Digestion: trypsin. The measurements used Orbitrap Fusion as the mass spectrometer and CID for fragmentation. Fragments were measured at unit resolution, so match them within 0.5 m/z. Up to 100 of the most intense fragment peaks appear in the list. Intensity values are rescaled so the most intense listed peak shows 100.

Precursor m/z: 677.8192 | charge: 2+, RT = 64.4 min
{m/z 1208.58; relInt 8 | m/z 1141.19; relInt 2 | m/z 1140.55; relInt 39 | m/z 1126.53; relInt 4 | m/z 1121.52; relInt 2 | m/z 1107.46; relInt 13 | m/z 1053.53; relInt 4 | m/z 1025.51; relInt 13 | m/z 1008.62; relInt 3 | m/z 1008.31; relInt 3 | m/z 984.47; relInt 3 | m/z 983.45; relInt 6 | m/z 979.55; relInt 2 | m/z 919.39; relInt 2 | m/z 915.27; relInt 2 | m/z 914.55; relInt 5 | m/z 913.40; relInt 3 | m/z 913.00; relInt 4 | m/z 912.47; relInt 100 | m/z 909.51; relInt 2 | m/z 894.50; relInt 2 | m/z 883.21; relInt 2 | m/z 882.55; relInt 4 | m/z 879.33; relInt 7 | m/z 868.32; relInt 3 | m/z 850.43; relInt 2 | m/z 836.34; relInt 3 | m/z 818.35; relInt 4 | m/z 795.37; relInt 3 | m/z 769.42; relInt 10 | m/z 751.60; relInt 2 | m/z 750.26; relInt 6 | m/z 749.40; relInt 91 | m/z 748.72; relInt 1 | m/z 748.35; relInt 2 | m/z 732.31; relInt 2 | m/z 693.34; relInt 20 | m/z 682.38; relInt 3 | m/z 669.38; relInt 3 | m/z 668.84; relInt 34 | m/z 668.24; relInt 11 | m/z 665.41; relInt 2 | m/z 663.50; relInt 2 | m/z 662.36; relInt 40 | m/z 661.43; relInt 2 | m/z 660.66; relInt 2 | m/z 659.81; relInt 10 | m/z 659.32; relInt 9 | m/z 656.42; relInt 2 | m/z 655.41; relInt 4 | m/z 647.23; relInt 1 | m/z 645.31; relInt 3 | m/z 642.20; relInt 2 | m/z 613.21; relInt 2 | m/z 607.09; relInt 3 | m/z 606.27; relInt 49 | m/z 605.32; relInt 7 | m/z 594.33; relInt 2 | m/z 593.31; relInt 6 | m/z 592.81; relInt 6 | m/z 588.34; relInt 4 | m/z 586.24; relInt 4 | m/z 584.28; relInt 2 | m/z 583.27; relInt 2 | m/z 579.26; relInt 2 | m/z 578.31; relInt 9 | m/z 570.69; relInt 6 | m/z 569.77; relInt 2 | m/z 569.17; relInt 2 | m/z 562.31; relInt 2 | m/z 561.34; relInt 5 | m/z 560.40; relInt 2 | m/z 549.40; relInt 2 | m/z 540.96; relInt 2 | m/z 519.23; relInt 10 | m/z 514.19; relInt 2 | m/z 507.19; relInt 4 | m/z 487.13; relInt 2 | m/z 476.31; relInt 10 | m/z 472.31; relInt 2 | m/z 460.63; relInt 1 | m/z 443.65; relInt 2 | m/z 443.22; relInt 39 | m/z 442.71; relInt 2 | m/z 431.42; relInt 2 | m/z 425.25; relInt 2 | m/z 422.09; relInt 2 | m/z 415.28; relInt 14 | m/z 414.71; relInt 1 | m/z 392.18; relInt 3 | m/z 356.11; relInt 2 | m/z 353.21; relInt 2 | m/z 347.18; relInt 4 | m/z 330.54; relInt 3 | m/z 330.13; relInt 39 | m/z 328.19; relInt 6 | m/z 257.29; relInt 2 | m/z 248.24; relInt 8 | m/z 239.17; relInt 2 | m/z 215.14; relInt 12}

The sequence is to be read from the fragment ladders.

Precursor (2+) at m/z 677.8192: neutral mass 1353.624 Da.

Start at 19.018 (water plus a proton) and follow the y series from the C-terminus:
y2 248.24: +229.22 = tentatively D + N, or K/Q + T, order unknown
y3 347.18: +98.94 = V
y4 476.31: +129.13 = E
y5 605.32: +129.01 = E
y6 662.36: +57.04 = G
y7 749.40: +87.04 = S
y8 912.47: +163.07 = Y
y9 1025.51: +113.04 = L/I
y10 1140.55: +115.04 = D
What is left from the last y ion to MH+: 214.08 = tentatively D + V, or L/I + T, order unknown

From a start of one proton (1.007), the b ions read from the N-terminal end:
b2 215.14: +214.13 = tentatively D + V, or L/I + T, order unknown
b3 330.13: +114.99 = D
b4 443.22: +113.09 = L/I
b5 606.27: +163.05 = Y
b6 693.34: +87.07 = S
b? 879.33: +185.99 = tentatively W, or A + D, or E + G, or S + V, order unknown
b? 1107.46: +228.13 = tentatively D + L/I, or E + V, or M + P, or N + N, order unknown
b? 1208.58: +101.12 = T
How far from the last b ion to MH+ minus water? 128.04 = K/Q

What the steps support is <214.13>DLYSGEEVT(K/Q); they leave the rest open. I and L are not distinguished.

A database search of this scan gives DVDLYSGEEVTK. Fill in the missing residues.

- DV: calculated 214.095, observed 214.13
Total: 1353.630 Da calculated, 1353.624 Da from the precursor.

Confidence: 99%
Assignments:
248.24 y2+
347.18 y3+
476.31 y4+
605.32 y5+
662.36 y6+
749.40 y7+
912.47 y8+
1025.51 y9+
1140.55 y10+
215.14 b2+
330.13 b3+
443.22 b4+
606.27 b5+
693.34 b6+
879.33 b8+
1107.46 b10+
1208.58 b11+
645.31 y6-NH3+
894.50 y8-H2O+
425.25 b4-H2O+
415.28 a4+
578.31 a5+
668.84 p-H2O++
607.09 b5+ isotope
663.50 y6+ isotope